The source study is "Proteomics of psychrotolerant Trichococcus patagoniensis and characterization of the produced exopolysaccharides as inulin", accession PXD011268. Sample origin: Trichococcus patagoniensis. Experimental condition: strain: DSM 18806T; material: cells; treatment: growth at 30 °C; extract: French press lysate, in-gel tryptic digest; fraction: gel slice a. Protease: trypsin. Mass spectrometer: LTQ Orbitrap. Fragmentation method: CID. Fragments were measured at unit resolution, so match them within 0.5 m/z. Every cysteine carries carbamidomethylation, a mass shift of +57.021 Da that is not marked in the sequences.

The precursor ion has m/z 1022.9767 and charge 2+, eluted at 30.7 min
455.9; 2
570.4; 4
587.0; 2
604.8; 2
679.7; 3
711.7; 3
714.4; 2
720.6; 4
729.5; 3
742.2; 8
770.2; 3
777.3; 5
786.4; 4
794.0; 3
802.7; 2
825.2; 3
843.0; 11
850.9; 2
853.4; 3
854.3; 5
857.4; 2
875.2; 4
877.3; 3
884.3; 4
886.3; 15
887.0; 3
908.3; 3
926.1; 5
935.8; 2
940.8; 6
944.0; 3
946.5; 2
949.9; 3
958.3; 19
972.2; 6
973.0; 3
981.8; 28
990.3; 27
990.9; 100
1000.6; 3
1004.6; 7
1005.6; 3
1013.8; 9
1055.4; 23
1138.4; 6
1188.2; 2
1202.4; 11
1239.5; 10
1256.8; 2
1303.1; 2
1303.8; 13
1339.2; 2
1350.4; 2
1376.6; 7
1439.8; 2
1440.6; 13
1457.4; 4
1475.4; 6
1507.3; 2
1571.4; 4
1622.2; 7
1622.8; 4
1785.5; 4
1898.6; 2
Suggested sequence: TGDAEMHTM(+15.99)PTSTVFYLK
P(correct): 99%
Lower-ranked matches: none close
Taxon: Trichococcus patagoniensis | Residues the ladder does not order: T1-G2, Y16-L17
What each peak is: 990.3 = b9; 1055.4 = y9; 958.3 = y8; 886.3 = y15^2+; 1440.6 = y12; 1303.8 = y11; 1202.4 = y10; 843.0 = b8; 1013.8 = precursor-H2O^2+; 742.2 = b7; 1376.6 = b13; 972.2 = b9-H2O; 1475.4 = b14; 570.4 = y4; 1622.8 = b15; 786.4 = y13^2+; 1457.4 = b14-H2O; 973.0 = b9-H2O isotope; 944.0 = y16^2+; 825.2 = b8-H2O; 770.2 = y6; 1898.6 = b17; 850.9 = y14^2+; 714.4 = a7; 587.0 = b6-H2O; 857.4 = y7; 1188.2 = b11